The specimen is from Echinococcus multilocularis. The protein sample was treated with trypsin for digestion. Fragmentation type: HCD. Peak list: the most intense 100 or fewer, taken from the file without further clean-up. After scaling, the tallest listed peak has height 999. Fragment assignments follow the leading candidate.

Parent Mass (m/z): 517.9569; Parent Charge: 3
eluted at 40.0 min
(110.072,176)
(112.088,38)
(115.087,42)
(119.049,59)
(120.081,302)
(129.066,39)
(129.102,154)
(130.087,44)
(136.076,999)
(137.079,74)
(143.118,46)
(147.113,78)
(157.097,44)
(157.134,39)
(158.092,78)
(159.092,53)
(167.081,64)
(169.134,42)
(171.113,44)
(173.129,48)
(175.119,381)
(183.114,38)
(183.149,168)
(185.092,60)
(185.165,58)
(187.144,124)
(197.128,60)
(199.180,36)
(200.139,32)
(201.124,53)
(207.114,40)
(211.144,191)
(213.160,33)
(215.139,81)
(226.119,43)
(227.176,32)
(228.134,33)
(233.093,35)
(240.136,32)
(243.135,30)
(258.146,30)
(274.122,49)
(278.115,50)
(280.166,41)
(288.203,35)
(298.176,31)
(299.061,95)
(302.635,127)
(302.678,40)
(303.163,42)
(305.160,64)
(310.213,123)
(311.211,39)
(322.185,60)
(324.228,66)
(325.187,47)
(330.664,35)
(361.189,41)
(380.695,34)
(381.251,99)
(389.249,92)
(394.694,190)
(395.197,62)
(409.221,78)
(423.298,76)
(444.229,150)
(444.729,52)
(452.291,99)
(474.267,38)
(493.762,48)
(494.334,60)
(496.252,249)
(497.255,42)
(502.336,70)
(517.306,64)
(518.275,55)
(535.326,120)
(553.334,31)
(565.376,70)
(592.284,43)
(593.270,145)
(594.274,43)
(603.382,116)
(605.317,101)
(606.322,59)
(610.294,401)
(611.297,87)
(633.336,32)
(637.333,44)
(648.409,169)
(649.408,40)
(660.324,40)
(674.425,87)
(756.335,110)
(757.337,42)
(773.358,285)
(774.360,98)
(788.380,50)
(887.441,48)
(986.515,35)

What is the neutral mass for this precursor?
The value is 1550.849 Da, the product of (m/z − 1.00728) and 3.

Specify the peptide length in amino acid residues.
14 amino acid residues.

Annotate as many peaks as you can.
175.119 y1, 322.185 y2, 409.221 y3, 496.252 y4, 610.294 y5, 773.358 y6, 211.144 b2, 324.228 b3, 423.298 b4, 494.334 b5, 565.376 b6, 158.092 y1-NH3, 305.160 y2-NH3, 592.284 y5-H2O, 593.270 y5-NH3, 756.335 y6-NH3, 648.409 b7-H2O, 183.149 a2, 143.118 int. VA-CO, 171.113 int. VA, 185.165 int. IV-CO, 187.144 int. TI-CO, 197.128 int. TI-H2O, 213.160 int. IV, 215.139 int. TI, 278.115 int. YN, 310.213 int. PIV, 381.251 int. PIVA, 452.291 int. PIVAA, 553.334 int. PIVAAT, 112.088 immonium R-NH3, 120.081 immonium F, 136.076 immonium Y, 137.079 immonium Y isotope, 497.255 y4 isotope, 594.274 y5-NH3 isotope, 611.297 y5 isotope, 649.408 b7-H2O isotope, 757.337 y6-NH3 isotope, 774.360 y6 isotope

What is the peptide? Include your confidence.
LPIVAATIYNSSFR [99%]

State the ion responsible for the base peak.
For m/z 136.076, the assignment is immonium Y: the immonium ion of tyrosine.

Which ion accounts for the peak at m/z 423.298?
Ion b4 is the peak at m/z 423.298: the first 4 residues (LPIV), charge 1+.

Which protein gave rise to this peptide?
Citrate synthase (EmuJ_001028500, A0A068YK77), residues 210 to 223.

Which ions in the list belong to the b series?
b2, b3, b4, b5 and b6.